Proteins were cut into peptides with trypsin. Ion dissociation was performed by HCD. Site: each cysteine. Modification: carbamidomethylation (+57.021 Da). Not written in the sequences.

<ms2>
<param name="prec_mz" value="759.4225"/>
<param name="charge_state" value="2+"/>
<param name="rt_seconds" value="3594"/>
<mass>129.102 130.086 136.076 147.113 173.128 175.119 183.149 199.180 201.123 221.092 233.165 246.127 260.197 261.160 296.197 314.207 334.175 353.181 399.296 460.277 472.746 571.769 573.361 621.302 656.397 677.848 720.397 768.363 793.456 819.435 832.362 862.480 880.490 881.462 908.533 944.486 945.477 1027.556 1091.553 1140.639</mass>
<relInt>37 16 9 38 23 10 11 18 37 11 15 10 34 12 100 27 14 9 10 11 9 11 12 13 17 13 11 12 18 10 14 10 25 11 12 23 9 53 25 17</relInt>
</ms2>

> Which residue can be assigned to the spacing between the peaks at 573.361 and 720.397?
The two peaks differ by 147.036; this matches methionine (M) with oxidation, residue mass 147.035.

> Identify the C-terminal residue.
Lysine, K.

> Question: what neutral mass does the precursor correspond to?
1516.830 Da = 2 × (m/z − 1.00728).

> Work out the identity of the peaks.
y1-H2O (129.102); y1-NH3 (130.086); y1 (147.113); a2 (173.128); b2 (201.123); int. IF-CO (233.165); y2 (260.197); int. IF (261.160); b3-H2O (296.197); b3 (314.207); y4 (460.277); y8++ (472.746); y5 (573.361); y6-CH4SO (656.397); y6 (720.397); y7-CH4SO (793.456); y8-CH4SO (880.490); y8 (944.486); b8 (945.477); y9-CH4SO (1027.556); y9 (1091.553); y10-CH4SO (1140.639)

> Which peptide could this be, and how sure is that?
- LSLIFSHM[+15.9949]LAELK: very likely
- LSLIFSHM[+15.9949]LAEIK: long shot
These differ only by I and L, which have the same mass.

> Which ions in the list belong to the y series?
y1, y2, y4, y5, y6, y8 and y9.

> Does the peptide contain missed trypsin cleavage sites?
It has none.

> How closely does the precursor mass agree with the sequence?
The calculated m/z comes out at 759.4234, for an error of -1.2 ppm.

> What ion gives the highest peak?
Assignment for m/z 296.197: b3-H2O, i.e. the first 3 residues (LSL), charge 1+ after loss of water.